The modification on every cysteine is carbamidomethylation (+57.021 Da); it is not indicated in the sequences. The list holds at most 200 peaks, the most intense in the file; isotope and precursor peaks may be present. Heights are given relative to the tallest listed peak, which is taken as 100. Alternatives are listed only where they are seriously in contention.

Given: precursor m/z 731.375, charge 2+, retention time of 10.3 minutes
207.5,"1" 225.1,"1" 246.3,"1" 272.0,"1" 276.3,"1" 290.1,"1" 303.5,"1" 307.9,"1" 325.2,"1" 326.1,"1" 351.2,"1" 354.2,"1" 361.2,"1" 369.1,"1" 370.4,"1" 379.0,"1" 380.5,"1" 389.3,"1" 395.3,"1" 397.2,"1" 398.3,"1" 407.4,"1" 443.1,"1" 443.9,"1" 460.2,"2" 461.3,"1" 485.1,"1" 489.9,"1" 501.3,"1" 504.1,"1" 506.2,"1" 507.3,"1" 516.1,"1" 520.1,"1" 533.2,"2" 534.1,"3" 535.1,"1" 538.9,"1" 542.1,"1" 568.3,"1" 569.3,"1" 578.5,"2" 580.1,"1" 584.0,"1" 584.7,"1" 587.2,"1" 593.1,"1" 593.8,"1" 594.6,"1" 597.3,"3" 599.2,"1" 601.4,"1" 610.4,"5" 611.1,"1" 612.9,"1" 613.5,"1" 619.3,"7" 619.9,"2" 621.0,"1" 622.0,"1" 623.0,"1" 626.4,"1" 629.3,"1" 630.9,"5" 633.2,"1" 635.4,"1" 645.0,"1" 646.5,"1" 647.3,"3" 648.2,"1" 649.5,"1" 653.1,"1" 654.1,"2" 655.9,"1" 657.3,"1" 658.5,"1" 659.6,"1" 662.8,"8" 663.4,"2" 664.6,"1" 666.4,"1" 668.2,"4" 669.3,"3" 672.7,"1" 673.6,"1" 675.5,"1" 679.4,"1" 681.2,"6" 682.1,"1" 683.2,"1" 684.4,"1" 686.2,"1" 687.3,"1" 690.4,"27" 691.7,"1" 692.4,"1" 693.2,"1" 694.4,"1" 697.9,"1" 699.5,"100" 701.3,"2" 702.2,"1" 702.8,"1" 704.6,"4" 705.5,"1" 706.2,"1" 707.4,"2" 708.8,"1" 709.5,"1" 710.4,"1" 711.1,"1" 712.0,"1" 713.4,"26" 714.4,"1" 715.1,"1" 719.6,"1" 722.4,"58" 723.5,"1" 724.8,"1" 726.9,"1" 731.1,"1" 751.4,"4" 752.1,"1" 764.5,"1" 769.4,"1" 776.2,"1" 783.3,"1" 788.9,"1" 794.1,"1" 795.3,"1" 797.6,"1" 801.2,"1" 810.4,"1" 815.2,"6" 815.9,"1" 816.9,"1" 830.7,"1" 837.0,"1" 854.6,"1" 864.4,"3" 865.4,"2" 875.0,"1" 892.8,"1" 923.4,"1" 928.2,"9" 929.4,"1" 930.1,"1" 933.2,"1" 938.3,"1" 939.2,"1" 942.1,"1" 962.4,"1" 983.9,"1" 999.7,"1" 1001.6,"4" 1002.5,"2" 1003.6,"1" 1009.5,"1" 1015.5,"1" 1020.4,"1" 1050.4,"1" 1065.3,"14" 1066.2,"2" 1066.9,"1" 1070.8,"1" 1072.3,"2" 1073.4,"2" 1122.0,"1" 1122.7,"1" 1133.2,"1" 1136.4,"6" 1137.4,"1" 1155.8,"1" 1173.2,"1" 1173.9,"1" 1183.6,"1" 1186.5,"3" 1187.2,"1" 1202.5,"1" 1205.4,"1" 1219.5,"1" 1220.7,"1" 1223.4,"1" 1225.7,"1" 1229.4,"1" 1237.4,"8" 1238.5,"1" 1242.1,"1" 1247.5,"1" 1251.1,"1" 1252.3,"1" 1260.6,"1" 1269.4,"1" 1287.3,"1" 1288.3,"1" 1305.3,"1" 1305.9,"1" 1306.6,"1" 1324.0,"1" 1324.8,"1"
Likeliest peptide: HSTAHLM(+15.99)AHALTR (confidence 99%)
Share of listed intensity explained: 33%
Bond coverage: 10 of 12
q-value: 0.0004
Protein: Threonine--tRNA ligase (thrS, A0A2T5IQX5)
Neutral mass: 1460.735 Da
Order taken from the database: H9-A10, T12-R13
Fragment matches: b5 (534.1); b5 13C (535.1); y5 (597.3); y11-H2O++ (610.4); b6 (647.3); b6 13C (648.2); y12++ (662.8); y6 (668.2); precursor-H2O++ (722.4); y7 (815.2); y8 (928.2); y8 13C (929.4); y9 (1065.3); y9 13C (1066.2); b10 (1073.4); y10 (1136.4); y10 13C (1137.4); b11 (1186.5); y11 (1237.4); y11 13C (1238.5)

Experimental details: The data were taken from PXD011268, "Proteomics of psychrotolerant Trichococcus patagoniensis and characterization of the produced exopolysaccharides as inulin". Species: Trichococcus patagoniensis. Digest: trypsin. The instrument was LTQ Orbitrap, and the fragmentation method was CID. Expect fragment mass errors of up to 0.5 m/z.